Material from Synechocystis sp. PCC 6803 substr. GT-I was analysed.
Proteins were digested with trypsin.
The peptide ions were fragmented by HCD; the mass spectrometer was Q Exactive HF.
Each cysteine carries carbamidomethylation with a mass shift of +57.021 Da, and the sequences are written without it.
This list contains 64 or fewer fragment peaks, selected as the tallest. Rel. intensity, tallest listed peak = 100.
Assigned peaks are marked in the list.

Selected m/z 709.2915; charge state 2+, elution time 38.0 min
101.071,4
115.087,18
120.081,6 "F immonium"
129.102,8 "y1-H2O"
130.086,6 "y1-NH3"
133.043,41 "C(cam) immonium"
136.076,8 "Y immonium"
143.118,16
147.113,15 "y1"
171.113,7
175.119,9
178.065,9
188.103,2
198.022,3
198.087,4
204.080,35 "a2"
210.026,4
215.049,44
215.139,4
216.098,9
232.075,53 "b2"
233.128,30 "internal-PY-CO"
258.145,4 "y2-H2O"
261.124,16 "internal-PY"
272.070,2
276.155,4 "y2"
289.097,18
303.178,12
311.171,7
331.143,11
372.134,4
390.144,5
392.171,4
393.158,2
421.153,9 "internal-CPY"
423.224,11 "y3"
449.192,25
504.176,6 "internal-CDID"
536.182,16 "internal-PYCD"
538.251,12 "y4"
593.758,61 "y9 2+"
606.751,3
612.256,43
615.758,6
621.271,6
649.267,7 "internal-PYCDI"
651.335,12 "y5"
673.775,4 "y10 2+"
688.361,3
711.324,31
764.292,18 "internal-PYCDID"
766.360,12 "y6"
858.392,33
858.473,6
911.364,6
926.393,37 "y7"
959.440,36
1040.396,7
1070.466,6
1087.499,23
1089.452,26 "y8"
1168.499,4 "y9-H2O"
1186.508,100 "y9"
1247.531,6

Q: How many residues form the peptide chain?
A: A total of 11 residues.

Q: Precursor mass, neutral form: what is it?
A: 1416.568 Da, from (m/z − 1.00728) × 2.

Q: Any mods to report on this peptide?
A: None to report.

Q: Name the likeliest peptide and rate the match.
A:
#1 ACPYCDIDFEK | confident

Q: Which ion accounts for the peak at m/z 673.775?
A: Ion y10 2+ is the peak at m/z 673.775: the last 10 residues (CPYCDIDFEK), charge 2+.

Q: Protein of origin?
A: Lipoyl synthase 1 (lipA1, P72980), residues 63 to 73.